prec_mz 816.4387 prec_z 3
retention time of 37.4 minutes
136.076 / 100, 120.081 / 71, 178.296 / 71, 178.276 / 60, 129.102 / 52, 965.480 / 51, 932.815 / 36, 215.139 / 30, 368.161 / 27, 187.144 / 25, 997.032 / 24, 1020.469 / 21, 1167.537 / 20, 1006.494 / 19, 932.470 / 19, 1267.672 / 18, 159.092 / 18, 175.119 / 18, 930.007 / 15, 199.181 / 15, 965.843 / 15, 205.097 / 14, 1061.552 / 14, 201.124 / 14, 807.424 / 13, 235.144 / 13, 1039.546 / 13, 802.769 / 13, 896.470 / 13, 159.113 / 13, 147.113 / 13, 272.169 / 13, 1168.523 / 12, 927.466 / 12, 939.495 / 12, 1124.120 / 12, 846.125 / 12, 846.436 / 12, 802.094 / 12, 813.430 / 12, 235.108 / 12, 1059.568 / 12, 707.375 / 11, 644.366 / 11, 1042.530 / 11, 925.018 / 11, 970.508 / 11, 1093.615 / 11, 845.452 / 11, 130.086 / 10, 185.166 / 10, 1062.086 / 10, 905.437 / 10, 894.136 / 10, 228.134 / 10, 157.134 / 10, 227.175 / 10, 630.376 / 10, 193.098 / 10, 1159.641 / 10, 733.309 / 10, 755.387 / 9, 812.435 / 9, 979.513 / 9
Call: AKLLLAEVDTLLFDC[+57.0215]DGVLWR
ID confidence: good
Mods: carbamidomethylation on C15
Precursor mass error: +0.5 ppm
Cleavages seen: 5 of 20
Organism: Mus musculus
Precursor neutral mass: 2446.294 Da
Residues whose order the peaks leave open: A1-L12, C15-D16, G17-W20
Peaks accounted for: 120.081 [imm F]; 1020.469 [y_8]; 1167.537 [y_9]; 159.092 [imm W]; 175.119 [y_1]; 905.437 [y_7]; 630.376 [y_5]

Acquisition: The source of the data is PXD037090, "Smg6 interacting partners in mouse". This one is from Mus musculus. Digestion of the proteins employed trypsin. The peptide ions were fragmented by HCD; the mass spectrometer was LTQ Orbitrap Elite.